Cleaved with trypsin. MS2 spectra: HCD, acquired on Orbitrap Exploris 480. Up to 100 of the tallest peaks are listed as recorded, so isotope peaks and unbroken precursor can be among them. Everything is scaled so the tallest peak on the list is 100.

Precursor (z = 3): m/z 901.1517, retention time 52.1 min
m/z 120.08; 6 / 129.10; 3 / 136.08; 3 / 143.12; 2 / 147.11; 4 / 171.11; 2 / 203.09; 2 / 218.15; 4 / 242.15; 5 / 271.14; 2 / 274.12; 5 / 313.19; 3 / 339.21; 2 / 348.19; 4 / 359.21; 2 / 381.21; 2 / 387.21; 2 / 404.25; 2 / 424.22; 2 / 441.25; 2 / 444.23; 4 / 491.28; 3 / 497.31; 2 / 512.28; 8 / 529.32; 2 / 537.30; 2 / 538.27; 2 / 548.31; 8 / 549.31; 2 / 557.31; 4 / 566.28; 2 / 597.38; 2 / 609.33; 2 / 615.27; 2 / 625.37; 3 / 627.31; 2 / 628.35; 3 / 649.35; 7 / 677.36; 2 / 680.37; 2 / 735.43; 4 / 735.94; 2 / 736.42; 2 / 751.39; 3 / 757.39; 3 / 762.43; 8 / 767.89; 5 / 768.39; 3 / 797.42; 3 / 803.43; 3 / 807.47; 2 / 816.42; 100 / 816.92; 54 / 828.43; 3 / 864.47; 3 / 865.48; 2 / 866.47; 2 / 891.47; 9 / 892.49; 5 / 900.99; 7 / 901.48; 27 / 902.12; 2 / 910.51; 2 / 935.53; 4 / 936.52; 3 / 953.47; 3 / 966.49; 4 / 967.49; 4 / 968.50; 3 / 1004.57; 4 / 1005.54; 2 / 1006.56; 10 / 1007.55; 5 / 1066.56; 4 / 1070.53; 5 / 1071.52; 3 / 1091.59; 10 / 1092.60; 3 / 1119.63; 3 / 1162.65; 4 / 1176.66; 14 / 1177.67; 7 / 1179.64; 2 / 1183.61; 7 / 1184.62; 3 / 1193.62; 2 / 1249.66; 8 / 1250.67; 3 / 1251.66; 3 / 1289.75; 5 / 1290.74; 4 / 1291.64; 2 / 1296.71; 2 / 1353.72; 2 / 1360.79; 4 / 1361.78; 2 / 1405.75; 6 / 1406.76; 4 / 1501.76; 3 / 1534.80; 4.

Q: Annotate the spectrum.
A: 1091.59 y11; 891.47 y9; 1249.66 y13; 548.31 y6; 762.43 y8; 649.35 y7; 1183.61 b13; 1405.75 y15; 1070.53 b12; 274.12 b3; 242.15 internal AIG; 1406.76 y15 13C; 1162.65 y12; 557.31 b6; 1004.57 y10; 147.11 y1; 444.23 b5; 218.15 y2; 1250.67 y13 13C; 828.43 b9; 1251.66 y13 13C2; 1092.60 y11 13C; 129.10 y1-H2O; 757.39 b8; 628.35 b7; 864.47 y18-H2O++; 491.28 y5; 537.30 y11-H2O++; 404.25 y4; 529.32 a6; 387.21 b4; 203.09 b2; 359.21 a4; 549.31 y6 13C; 1353.72 b15; 1296.71 b14; 807.47 y17-H2O++

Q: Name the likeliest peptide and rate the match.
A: AMAIGLAEAGANIIGVSASLELTGSSVAK (near certain)
Probable second peptide in the scan: GIPPEEIISWAVEYAK/2 at m/z 901.47, with 171.11 b2; 381.21 y3; 609.33 y5; 953.47 y8; 1066.56 y9; 1179.64 y10; 1193.62 b11